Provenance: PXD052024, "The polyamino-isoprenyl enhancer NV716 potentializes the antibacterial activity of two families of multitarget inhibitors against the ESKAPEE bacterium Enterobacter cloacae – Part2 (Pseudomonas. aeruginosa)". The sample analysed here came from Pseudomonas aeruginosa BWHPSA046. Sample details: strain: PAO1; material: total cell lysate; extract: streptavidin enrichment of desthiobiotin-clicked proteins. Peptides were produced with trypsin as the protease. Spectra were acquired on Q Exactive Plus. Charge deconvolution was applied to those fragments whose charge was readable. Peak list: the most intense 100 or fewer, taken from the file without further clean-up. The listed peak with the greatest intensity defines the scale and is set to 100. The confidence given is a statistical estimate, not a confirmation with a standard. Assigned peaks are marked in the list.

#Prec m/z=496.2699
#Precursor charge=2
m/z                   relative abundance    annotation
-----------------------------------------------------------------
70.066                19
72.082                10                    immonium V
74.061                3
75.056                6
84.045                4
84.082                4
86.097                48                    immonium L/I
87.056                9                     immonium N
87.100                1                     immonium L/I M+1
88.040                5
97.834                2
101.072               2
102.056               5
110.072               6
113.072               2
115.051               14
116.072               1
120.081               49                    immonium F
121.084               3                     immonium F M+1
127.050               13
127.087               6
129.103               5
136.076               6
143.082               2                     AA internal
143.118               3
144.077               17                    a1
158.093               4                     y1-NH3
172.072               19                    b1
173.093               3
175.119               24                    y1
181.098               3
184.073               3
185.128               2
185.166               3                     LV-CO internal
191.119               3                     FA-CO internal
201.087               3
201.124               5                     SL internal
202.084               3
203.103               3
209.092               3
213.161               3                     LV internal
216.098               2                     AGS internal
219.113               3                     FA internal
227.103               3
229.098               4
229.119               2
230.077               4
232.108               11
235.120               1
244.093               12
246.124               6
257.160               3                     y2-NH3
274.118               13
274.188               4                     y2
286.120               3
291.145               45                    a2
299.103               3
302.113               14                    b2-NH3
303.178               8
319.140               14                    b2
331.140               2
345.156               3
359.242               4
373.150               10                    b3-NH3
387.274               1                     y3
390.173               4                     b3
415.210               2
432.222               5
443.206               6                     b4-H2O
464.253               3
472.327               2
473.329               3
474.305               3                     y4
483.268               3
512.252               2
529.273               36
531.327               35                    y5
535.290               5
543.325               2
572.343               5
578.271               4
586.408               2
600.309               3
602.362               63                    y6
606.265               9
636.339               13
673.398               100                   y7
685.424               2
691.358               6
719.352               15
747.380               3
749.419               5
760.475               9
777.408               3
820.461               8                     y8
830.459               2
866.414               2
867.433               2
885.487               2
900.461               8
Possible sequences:
  [Carbamidomethyl]-NFAAGSLVR (likely)